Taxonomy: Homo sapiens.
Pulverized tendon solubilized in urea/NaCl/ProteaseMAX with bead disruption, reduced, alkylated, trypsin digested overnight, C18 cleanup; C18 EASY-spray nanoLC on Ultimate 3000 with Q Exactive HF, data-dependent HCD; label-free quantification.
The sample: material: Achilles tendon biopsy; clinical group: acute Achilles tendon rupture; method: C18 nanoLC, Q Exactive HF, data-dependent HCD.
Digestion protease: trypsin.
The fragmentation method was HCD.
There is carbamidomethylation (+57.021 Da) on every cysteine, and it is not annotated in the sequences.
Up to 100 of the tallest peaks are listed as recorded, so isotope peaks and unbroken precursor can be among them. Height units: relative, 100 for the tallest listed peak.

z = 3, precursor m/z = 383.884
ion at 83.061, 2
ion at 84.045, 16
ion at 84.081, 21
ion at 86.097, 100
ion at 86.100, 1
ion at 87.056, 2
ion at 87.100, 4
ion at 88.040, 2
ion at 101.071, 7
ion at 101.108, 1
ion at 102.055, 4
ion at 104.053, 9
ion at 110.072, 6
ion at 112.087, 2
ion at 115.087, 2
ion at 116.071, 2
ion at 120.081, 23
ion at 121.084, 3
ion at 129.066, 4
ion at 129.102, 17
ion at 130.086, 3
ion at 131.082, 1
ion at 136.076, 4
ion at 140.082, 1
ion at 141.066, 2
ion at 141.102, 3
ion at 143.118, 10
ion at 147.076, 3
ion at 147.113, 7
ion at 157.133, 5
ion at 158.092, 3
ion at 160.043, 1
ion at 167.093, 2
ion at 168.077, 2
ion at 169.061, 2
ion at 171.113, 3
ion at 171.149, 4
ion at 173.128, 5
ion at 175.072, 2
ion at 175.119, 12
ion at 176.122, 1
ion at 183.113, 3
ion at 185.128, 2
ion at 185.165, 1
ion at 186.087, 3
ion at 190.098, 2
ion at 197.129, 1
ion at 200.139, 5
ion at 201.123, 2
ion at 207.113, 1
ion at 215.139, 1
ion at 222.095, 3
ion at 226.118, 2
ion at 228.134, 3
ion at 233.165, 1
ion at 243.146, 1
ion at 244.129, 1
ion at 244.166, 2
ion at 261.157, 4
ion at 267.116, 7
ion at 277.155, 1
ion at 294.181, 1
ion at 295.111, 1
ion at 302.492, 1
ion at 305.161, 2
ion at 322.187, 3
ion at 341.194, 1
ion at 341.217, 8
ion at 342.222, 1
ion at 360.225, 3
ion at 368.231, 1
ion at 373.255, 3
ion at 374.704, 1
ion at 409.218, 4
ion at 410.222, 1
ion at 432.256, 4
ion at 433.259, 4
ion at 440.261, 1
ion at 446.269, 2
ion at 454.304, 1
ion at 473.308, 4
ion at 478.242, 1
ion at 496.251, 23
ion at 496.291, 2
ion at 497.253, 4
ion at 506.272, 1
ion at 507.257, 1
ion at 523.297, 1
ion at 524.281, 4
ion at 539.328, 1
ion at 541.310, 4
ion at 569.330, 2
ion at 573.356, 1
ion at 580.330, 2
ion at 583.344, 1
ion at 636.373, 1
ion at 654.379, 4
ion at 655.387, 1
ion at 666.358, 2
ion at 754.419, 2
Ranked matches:
#1 KNLQGISSFR (almost certain)
Formula: C50H84N16O15
Specificity: one end was not made by the enzyme
Order not shown by the fragments: K1-N2, L3-Q4
What each peak is:
- imm(Q-NH3), 84.045
- imm(K-NH3), 84.081
- imm(L/I), 86.097
- imm(N), 87.056
- imm(L/I) M+1, 87.100
- imm(Q), 101.071
- a1, 101.108
- imm(R-NH3), 112.087
- imm(F), 120.081
- imm(F) M+1, 121.084
- internal GI-CO, 143.118
- internal SS-CO, 147.076
- y1-NH3, 158.092
- internal GI, 171.113
- internal IS-CO, 173.128
- internal SS, 175.072
- y1, 175.119
- y1 M+1, 176.122
- internal IS-H2O, 183.113
- internal QG, 186.087
- internal NL-CO, 200.139
- internal IS, 201.123
- b2-NH3, 226.118
- internal NL, 228.134
- b2, 243.146
- y2-NH3, 305.161
- y2, 322.187
- y3, 409.218
- y3 M+1, 410.222
- y4-H2O, 478.242
- y4, 496.251
- y4 M+1, 497.253
- b5-H2O, 523.297
- b5-NH3, 524.281
- b5, 541.310
- y6, 666.358